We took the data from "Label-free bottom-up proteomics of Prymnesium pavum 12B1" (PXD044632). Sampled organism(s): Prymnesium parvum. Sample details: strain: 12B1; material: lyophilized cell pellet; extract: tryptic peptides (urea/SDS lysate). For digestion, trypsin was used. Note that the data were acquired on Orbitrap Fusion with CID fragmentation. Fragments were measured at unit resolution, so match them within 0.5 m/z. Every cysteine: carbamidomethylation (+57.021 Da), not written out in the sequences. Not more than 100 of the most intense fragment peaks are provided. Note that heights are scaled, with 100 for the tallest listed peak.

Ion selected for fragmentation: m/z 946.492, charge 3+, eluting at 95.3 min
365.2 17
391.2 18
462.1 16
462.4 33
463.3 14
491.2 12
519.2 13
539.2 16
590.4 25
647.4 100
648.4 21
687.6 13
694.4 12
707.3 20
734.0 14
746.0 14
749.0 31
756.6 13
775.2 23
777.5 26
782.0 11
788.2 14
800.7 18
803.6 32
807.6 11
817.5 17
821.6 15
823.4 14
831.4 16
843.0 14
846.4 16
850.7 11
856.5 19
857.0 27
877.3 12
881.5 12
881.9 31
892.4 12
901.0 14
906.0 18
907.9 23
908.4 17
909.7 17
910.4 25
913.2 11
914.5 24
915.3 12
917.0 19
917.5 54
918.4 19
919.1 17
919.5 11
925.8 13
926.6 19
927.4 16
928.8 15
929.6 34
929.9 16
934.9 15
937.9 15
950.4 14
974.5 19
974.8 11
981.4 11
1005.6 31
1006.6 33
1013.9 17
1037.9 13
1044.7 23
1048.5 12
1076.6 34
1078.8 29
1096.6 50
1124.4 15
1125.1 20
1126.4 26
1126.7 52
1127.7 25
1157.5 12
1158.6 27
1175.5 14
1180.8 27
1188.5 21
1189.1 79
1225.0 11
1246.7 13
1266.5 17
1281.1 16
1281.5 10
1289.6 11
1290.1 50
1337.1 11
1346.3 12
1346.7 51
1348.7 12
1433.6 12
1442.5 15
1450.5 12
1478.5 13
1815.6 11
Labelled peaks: y3 = 391.2, y4 = 462.4, y4 iso1 = 463.3, y5 = 590.4, y6 = 647.4, y6 iso1 = 648.4, b14-H2O²⁺ = 687.6, b15²⁺ = 746.0, y8 = 803.6, y18²⁺ = 856.5, b18²⁺ = 881.9, b9 = 910.4, b19²⁺ = 917.0, y10 = 1005.6, y11 = 1076.6, b11 = 1126.7, b11 iso1 = 1127.7, y12 = 1175.5, b25²⁺ = 1189.1, y13 = 1246.7, b27²⁺ = 1290.1, b28²⁺ = 1346.3
First choice: IGITLTSHSSEPPAVTAVASDGVGQAMLK
ID confidence: 99%
Matched intensity: 33%
Cleavages seen: 14 of 28
Source protein: BRO1 domain-containing protein (AB1Y20_007995, A0AB34IT43)
Residues: 393-421
Species: Prymnesium parvum
Order taken from the database: I1-S9, S10-E11, P12-V15, S20-D21, G22-V23